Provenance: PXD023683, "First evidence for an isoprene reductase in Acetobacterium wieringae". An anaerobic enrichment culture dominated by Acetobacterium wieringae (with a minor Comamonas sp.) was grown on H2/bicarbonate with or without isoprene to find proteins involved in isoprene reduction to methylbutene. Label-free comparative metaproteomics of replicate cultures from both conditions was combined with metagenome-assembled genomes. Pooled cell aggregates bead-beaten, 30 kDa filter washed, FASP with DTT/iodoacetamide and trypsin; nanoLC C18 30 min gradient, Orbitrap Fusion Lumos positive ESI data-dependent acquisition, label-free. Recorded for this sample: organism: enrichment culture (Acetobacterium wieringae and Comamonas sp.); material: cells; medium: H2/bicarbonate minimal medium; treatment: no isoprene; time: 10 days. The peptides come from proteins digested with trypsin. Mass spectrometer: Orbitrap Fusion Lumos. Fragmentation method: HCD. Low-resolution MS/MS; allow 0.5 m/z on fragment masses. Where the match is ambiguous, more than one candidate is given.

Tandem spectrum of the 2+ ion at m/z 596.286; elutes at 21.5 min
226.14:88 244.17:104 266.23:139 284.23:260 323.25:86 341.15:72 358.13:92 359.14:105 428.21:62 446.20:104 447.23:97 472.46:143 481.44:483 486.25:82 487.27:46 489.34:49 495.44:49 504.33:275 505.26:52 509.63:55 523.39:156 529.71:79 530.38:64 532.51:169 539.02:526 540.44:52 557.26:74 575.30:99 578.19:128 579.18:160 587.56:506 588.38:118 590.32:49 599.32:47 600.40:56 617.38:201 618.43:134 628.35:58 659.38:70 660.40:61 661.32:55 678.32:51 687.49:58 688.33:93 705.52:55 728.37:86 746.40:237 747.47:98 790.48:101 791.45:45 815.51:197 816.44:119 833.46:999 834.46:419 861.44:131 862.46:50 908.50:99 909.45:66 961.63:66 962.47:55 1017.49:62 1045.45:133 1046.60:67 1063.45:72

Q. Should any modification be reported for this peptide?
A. No modification to report.

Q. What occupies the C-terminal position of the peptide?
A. It is lysine (K).

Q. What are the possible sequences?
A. DDKSEIGYHK
Confidence: 99%
Other contenders: -

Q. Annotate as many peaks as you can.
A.
- 266.23: y2-H2O
- 284.23: y2
- 341.15: b3-H2O
- 359.14: b3
- 428.21: b4-H2O
- 446.20: b4
- 447.23: y3
- 472.46: y8-H2O++
- 481.44: y8++
- 486.25: y4-H2O
- 504.33: y4
- 505.26: y4 isotope
- 523.39: b9++
- 539.02: y9++
- 557.26: b5-H2O
- 575.30: b5
- 587.56: p-H2O++
- 599.32: y5-H2O
- 600.40: y5-NH3
- 617.38: y5
- 688.33: b6
- 728.37: b7-NH3 or y6-H2O
- 746.40: y6
- 747.47: y6 isotope
- 833.46: y7
- 834.46: y7 isotope
- 908.50: b8
- 909.45: b8 isotope
- 961.63: y8
- 1017.49: a9
- 1045.45: b9
- 1046.60: b9 isotope

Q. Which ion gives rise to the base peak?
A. The ion at m/z 833.46 is y7, corresponding to the last 7 residues (SEIGYHK), charge 1+.